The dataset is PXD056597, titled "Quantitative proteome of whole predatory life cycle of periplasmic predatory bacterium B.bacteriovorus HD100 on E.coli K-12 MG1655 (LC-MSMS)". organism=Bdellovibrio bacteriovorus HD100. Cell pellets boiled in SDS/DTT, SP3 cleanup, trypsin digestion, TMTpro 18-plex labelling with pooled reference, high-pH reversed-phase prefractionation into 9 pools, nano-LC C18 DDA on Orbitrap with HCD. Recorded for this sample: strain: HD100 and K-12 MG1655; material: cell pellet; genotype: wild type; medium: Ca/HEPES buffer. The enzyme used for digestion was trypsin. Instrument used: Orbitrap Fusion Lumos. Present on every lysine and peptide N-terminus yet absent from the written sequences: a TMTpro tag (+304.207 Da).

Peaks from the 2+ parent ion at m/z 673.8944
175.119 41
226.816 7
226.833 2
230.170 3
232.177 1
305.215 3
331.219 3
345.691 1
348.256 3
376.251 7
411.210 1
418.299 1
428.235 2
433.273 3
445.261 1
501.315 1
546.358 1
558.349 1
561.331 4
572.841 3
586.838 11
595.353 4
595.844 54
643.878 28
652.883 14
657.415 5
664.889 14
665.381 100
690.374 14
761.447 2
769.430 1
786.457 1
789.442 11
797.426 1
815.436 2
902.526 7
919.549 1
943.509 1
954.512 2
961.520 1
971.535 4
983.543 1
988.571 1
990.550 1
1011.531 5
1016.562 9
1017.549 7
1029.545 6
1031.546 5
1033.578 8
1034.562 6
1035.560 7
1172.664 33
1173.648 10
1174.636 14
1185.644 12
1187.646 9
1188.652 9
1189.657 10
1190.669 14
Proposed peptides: {"AGQEVLNRR": "secure"}
Modifications: only the fixed ones; Intensity explained: 53%; Bonds covered: 8 of 8; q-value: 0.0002; Protein: Large ribosomal subunit protein bL34 (rpmH, A0A150WQE0); Measured neutral mass: 1345.774 Da; Order not shown by the fragments: none
Explained peaks: {"y1": 175.12, "tag ion": 305.22, "y2": 331.22, "a1": 348.26, "b1": 376.25, "y3-NH3": 428.24, "b2": 433.27, "y3": 445.26, "y4": 558.35, "b3": 561.33, "b8(2+)": 586.84, "y5": 657.42, "parent-H2O(2+)": 664.89, "parent-NH3(2+)": 665.38, "b4": 690.37, "a5": 761.45, "y6-NH3": 769.43, "y6": 786.46, "b5": 789.44, "b6": 902.53, "y8-NH3": 954.51, "y8": 971.54, "a7": 988.57, "b7": 1016.56, "b8": 1172.66}